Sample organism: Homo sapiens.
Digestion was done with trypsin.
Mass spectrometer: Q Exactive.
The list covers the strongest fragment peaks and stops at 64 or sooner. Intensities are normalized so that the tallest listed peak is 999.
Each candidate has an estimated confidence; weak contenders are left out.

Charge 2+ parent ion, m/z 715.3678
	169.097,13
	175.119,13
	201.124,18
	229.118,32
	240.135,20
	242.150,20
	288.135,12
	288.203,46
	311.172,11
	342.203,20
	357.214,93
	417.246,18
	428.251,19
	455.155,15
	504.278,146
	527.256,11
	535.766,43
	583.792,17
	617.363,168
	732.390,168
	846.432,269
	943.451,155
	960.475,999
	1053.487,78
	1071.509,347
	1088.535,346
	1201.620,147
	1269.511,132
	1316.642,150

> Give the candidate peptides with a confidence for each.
{"LDLQNNDISELR": "99%"}

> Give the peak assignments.
960.475 = y8+; 1071.509 = y9-NH3+; 1088.535 = y9+; 846.432 = y7+; 617.363 = y5+; 732.390 = y6+; 943.451 = y8-NH3+; 1316.642 = y11+; 1201.620 = y10+; 504.278 = y4+; 288.203 = y2+; 535.766 = y9-H2O++; 229.118 = b2+; 342.203 = b3+; 242.150 = internal LQ; 201.124 = a2+; 417.246 = y3+; 175.119 = y1+

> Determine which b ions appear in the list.
b2 and b3.